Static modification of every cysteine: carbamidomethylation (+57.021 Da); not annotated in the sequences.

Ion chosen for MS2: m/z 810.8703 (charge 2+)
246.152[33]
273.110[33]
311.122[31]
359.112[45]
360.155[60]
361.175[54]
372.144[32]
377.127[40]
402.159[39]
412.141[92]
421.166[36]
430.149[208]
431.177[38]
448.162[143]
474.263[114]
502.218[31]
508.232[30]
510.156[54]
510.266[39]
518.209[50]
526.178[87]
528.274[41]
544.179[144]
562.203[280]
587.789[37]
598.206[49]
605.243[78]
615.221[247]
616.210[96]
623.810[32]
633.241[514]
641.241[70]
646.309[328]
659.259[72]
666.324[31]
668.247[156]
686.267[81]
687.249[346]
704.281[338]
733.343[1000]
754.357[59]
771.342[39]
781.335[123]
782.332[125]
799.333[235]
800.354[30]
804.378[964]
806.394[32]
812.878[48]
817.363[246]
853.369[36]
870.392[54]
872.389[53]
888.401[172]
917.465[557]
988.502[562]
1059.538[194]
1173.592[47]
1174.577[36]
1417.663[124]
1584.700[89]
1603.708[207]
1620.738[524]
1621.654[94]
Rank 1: DSSSANAALASGDLDAR
Probability: 99%
Mods: none | Mass error: -7.8 ppm | Matched intensity: 74% | Cleavages seen: 12 of 16 | Observed mass: 1619.726 Da | Order taken from the database: D1-S3, G12-D13, A16-R17
Peaks accounted for:
y2: 246.152
b4-H2O: 359.112
y3: 361.175
b4: 377.127
b5-H2O: 430.149
b5: 448.162
y4: 474.263
b6: 562.203
a7: 605.243
b7-H2O: 615.221
b7-NH3: 616.210
b7: 633.241
y6: 646.309
y14++: 666.324
b8-H2O: 686.267
b8-NH3: 687.249
b8: 704.281
y7: 733.343
y8: 804.378
b9: 817.363
b10-H2O: 870.392
b10: 888.401
y9: 917.465
y10: 988.502
y11: 1059.538
y12: 1173.592
p: 1620.738

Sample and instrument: Cleavage enzyme: trypsin.